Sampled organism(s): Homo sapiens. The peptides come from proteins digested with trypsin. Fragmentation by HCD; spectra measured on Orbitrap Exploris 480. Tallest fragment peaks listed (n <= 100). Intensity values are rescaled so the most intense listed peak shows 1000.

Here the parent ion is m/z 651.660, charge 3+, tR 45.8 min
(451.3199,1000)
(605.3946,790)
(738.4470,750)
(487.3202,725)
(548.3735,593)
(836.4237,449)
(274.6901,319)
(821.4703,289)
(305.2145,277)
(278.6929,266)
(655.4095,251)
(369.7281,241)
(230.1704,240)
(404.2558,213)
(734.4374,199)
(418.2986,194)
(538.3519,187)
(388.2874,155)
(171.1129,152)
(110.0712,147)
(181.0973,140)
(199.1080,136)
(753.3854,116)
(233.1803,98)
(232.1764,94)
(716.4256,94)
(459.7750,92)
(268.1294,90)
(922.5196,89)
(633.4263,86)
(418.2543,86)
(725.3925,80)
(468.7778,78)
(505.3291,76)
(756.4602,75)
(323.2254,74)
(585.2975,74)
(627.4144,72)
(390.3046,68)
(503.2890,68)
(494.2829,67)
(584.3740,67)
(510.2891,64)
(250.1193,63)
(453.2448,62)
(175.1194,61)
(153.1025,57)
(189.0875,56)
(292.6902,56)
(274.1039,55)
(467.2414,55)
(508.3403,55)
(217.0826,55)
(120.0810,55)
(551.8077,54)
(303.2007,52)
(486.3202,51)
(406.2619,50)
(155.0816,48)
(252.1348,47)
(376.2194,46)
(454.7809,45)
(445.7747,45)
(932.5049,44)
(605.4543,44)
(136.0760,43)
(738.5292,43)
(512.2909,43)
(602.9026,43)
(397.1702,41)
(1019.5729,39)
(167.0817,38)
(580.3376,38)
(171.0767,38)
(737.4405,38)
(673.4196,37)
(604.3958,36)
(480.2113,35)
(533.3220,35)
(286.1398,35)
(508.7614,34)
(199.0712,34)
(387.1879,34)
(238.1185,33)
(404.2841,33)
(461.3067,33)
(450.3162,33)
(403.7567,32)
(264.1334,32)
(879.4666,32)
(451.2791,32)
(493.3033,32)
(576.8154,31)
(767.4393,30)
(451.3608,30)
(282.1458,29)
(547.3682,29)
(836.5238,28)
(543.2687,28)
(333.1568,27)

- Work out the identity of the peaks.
  y1 at 451.32, y2 at 548.37, y2^2 at 274.69, y3 at 605.39, y3^2 at 303.20, y4 at 734.44, y5 at 821.47, y6 at 922.52, y7 at 1019.57, y7^2 at 510.29, b1 at 418.30, b2 at 585.30, b4 at 753.39, y4-H2O at 716.43, y6-NH3^2 at 453.24, y8-H3PO4^2 at 551.81, b2-H3PO4 at 487.32, b3-H3PO4 at 584.37, b4-H3PO4 at 655.41, b5-H3PO4 at 836.42, a1 at 390.30, a4 at 725.39, internal GP at 155.08, internal TS-H2O at 171.08, internal PT-CO at 171.11, internal PT-H2O at 181.10, internal TS at 189.09, internal SE-H2O at 199.07, internal PT at 199.11, internal SE at 217.08, internal PTS-H2O at 268.13, internal SEG at 274.10, internal PTS at 286.14, whole tag at 305.21

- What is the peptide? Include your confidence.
  (+304.21)-LS(+79.97)PAT(+79.97)PTSEGPK(+304.21)
Posterior probability: 99%

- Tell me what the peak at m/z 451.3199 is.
  Peak at m/z 451.3199, assigned y1: the last residue (K), charge 1+.

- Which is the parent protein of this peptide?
  Zinc finger protein 687 (ZNF687, Q8N1G0), residues 373 to 384.

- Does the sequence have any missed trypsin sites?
  No missed cleavages.

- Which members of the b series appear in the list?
  b1, b2 and b4.